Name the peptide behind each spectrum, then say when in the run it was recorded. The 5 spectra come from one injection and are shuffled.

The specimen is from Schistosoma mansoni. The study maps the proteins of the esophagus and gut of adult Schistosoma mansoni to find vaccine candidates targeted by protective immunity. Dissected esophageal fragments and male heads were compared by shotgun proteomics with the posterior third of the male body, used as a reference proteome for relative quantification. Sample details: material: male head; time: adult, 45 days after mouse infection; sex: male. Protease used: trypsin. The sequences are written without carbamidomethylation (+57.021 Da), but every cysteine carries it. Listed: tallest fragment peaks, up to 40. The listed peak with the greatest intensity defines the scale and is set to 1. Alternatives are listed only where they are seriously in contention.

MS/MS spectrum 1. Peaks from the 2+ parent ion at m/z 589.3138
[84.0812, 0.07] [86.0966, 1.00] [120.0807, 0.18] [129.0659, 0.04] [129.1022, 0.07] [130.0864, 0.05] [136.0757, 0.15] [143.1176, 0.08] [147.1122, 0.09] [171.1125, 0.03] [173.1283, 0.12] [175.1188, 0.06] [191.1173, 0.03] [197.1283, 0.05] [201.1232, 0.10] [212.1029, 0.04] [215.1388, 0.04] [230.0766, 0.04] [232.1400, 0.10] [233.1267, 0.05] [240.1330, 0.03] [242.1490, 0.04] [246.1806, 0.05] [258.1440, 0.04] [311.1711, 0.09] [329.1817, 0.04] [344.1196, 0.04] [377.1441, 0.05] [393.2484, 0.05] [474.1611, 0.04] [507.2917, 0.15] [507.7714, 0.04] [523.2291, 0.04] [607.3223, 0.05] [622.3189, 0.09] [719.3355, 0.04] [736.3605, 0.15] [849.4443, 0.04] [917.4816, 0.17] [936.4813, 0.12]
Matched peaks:
ion	m/z
y1	147.11
y2	246.18
y3	393.25
y4	507.29
y5	622.32
y6	736.36
y7	849.44
y8	936.48
b2	129.07
b3	242.15
b4	329.18
y1-H2O	129.10
y1-NH3	130.09
y6-NH3	719.34
b4-H2O	311.17
internal-GI-CO	143.12
internal-GI	171.11
internal-IS-CO	173.13
internal-IS	201.12
internal-NN(+0.98)	230.08
internal-GIS-H2O	240.13
internal-GIS	258.14
internal-NN(+0.98)N	344.12
internal-N(+0.98)NF	377.14
immonium K-NH3	84.08
immonium L/I	86.10
immonium F	120.08
Best match: AGISLNN(+0.98)NFVK (0.90); AGISLNNN(+0.98)FVK (0.05)
RT (min): 84.1

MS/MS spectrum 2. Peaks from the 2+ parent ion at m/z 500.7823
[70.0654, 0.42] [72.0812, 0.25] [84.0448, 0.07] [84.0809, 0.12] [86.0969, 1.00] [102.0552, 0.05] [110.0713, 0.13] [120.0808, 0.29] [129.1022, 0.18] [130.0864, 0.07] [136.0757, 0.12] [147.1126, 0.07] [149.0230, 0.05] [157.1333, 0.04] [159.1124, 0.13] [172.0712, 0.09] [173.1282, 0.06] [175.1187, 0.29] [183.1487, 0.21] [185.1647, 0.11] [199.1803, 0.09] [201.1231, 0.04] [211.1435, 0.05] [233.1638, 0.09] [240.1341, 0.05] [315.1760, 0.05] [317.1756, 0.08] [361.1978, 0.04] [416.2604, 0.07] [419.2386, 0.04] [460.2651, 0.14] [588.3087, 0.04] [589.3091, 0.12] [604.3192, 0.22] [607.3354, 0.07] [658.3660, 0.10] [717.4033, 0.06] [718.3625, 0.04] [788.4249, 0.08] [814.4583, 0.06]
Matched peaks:
ion	m/z
y1	175.12
y3	419.24
y5	604.32
y6	717.40
y7	814.46
a2	159.11
internal-PI-CO	183.15
internal-PI	211.14
immonium P	70.07
immonium V	72.08
immonium L/I	86.10
immonium F	120.08
Best match: SVPIANPFR (0.99)
RT (min): 80.4

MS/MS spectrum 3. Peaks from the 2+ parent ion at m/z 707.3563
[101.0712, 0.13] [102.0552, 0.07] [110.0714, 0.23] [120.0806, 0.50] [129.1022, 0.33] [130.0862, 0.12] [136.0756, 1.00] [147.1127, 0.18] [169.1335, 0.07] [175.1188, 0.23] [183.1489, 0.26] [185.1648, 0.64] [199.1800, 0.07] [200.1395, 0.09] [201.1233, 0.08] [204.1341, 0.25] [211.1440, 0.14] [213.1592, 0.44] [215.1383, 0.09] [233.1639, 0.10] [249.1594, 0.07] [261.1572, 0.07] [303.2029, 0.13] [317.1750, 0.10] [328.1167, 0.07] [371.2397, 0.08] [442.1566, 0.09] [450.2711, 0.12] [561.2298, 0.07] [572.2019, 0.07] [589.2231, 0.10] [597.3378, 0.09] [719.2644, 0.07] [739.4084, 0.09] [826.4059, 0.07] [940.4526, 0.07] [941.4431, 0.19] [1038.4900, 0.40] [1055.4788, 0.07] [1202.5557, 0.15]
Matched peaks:
ion	m/z
y1	147.11
y2	204.13
y3	303.20
y4	450.27
y5	597.34
y7	826.41
y8	941.44
y9	1038.49
b2	213.16
y1-H2O	129.10
y1-NH3	130.09
a2	185.16
internal-PN(+0.98)D	328.12
internal-PN(+0.98)DN	442.16
internal-PN(+0.98)DNF	589.22
immonium F	120.08
immonium Y	136.08
Best match: VLYPN(+0.98)DNFFVGK (0.90); VLYPNDN(+0.98)FFVGK (0.05)
RT (min): 122.7

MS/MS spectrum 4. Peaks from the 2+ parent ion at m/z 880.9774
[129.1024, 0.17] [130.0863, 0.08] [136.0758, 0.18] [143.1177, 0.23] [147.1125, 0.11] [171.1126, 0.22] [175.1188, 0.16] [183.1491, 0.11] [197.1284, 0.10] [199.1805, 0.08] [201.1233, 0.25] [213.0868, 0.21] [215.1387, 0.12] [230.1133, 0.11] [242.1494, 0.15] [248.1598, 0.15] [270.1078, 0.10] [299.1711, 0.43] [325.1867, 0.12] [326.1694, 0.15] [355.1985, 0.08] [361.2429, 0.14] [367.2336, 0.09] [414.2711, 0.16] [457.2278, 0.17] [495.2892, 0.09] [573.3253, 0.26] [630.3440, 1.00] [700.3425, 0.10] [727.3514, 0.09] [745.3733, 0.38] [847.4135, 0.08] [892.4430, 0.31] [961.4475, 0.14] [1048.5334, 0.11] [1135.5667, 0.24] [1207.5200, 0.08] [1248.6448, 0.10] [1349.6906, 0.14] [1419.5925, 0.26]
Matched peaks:
ion	m/z
y1	147.11
y2	248.16
y3	361.24
y5	573.33
y6	630.34
y7	745.37
y8	892.44
y10	1048.53
y11	1135.57
y12	1248.64
y13	1349.69
b2	171.11
b3	299.17
y1-H2O	129.10
y1-NH3	130.09
y7-H2O	727.35
b5-H2O	495.29
a2	143.12
internal-LT-H2O	197.13
internal-LS	201.12
internal-PD	213.09
internal-LT	215.14
internal-LQ	242.15
internal-N(+0.98)GP	270.11
internal-PDL	326.17
Best match: GLQLTLSGVFN(+0.98)GPDLTK (0.99)
RT (min): 166.3

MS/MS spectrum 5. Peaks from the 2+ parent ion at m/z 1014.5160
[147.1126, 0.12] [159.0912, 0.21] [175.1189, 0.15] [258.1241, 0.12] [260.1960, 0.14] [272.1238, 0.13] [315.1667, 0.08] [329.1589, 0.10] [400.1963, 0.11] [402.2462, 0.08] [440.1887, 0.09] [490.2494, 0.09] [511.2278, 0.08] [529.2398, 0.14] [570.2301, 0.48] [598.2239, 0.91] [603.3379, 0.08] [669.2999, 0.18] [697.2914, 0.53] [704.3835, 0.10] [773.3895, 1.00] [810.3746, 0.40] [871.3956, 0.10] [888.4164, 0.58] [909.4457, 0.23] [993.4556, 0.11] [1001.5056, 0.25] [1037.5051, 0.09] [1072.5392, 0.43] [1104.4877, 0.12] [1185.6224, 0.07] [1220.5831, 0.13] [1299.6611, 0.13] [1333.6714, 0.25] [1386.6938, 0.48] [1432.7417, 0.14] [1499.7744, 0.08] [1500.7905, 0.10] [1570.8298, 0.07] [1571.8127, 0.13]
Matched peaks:
ion	m/z
y1	175.12
y3	402.25
y7	773.39
y8	888.42
y9	1001.51
y10	1072.54
y11	1185.62
y12	1299.66
y13	1386.69
y14	1499.77
y15	1570.83
b3	272.12
b5	529.24
y8-NH3	871.40
b4-H2O	440.19
b5-H2O	511.23
internal-AW	258.12
internal-ISN	315.17
internal-AAW	329.16
internal-AAWA	400.20
immonium W	159.09
y14 isotope	1500.79
Best match: EAAWAISNLAIN(+0.98)GNAEQVR (0.99)
RT (min): 139.8